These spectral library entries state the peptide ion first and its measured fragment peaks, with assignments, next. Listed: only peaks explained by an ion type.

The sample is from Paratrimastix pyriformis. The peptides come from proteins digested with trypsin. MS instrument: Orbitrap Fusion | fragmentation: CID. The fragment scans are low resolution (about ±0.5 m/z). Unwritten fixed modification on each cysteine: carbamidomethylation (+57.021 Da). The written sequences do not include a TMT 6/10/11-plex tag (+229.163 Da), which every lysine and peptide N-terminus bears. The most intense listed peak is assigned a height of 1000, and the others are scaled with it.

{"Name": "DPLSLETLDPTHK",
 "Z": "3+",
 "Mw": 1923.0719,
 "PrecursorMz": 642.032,
 "mz": [257.30, 307.71, 345.21, 356.32, 376.26, 377.27, 413.77, 470.28, 484.33, 493.11, 513.30, 520.90, 540.95, 555.28, 614.32, 615.48, 624.32, 633.00, 635.90, 711.52, 755.31, 765.96, 774.99, 781.44, 790.53, 826.43, 967.51, 985.50, 1098.58, 1213.69, 1214.66],
 "intensity": [403, 97, 222, 760, 466, 96, 211, 78, 150, 199, 364, 283, 132, 152, 213, 77, 277, 136, 808, 1000, 166, 96, 134, 63, 331, 340, 138, 124, 92, 638, 168],
 "ann": ["y2++", "y3++", "b1+", "y4++", "y1+", "y1+ iso1", "y5++", "y6++", "b7-H2O++", "b7++", "y2+", "y7++", "b8-H2O++", "b3+", "y3+", "y3+ iso1", "b4-H2O+", "y9-H2O++", "precursor-H2O+++", "y4+", "b5+", "b12-H2O++", "b12++", "y12-H2O++", "y12++", "y5+", "b7-H2O+", "b7+", "b8+", "b9+", "b9+ iso1"]}
Certainty: 99%